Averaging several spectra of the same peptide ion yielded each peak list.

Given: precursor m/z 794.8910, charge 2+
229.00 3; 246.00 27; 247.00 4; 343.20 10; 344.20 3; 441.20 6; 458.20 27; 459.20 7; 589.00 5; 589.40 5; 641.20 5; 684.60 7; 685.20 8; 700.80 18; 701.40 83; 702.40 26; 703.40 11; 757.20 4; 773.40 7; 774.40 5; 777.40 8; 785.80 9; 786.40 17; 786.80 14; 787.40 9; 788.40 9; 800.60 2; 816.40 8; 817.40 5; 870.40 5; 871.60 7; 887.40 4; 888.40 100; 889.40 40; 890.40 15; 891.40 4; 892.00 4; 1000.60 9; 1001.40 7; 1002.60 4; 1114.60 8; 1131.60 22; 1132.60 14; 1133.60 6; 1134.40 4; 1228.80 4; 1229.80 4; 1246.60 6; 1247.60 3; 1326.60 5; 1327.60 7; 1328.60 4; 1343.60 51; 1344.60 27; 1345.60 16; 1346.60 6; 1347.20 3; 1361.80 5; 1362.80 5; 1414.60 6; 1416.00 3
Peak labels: 246.00 (y2 +AR), 701.40 (y6), 816.40 (y7 +D), 887.40 (y8 +A), 1000.60 (y9 +I), 1131.60 (y10 +M), 1246.60 (y11 +D), 343.20 (b3 +ARD), 458.20 (b4 +D), 589.40 (b5 +M), 773.40 (b7 +IA), 888.40 (b8 +D), 1343.60 (b12), 1414.60 (b13 +A), 441.20 (b4-NH3), 685.20 (b6-NH3), 1326.60 (b12-NH3), 785.80 (precursor-H2O 2+), 459.20 (b4 isotope), 817.40 (y7 isotope), 889.40 (b8 isotope), 1132.60 (y10 isotope), 1247.60 (y11 isotope)
Match: ARDDMIADLLNDAR
Confidence in the match: almost certain
Monoisotopic mass: 1587.7675 Da
Matched intensity: 61%
Order not shown by the fragments: A1-D3, L9-D12

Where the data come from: Sampled organism(s): Danio rerio. The spectra were recorded with CID fragmentation. Fragments were measured at unit resolution, so match them within 0.5 m/z.